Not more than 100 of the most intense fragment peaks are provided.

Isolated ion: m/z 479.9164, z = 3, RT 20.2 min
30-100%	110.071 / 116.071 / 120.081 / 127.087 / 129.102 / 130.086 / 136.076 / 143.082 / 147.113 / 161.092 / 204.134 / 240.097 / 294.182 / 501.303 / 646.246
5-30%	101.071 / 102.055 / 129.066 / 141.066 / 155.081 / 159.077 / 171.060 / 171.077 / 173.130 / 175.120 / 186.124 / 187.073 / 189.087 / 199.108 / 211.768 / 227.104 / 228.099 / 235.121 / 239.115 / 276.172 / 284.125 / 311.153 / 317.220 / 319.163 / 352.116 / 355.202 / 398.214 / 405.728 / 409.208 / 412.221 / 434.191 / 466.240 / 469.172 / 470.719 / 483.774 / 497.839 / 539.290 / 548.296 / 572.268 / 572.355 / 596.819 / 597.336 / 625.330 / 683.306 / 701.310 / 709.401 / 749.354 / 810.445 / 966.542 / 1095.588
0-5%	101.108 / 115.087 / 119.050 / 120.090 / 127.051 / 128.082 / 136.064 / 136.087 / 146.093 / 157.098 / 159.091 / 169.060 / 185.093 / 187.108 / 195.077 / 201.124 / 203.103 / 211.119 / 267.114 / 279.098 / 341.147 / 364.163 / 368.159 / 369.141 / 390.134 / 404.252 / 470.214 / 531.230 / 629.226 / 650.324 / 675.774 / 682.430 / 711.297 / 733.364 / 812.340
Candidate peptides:
1) STGPEGVTHAPSLGK	confident, 99%
Modified residues: none
Precursor mass error: +1.0 ppm
From protein: Fibulin-2 (FBLN2, P98095)
Protein positions: 350-364
Order not fixed by the main ion series: S1-T2, G6-V7, H9-A10
Peak labels: 101.108: K immonium; 102.055: E immonium; 110.071: H immonium; 129.102: y1-H2O; 130.086: y1-NH3; 147.113: y1; 161.092: a2; 171.077: b2-H2O; 186.124: y2-H2O; 187.108: y2-NH3; 189.087: b2; 204.134: y2; 228.099: b3-H2O; 284.125: int(GPE); 317.220: y3; 341.147: int(GPEG); 355.202: y7^2; 398.214: y12^3; 404.252: y4; 405.728: y8^2; 483.774: y10^2; 501.303: y5; 539.290: y11-H2O^2; 548.296: y11^2; 596.819: y12^2; 625.330: y13^2; 709.401: y7; 810.445: y8; 966.542: y10; 1095.588: y11

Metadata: Species: Homo sapiens. Proteolytic enzyme: trypsin. Spectra were recorded on Q Exactive HF using HCD fragmentation.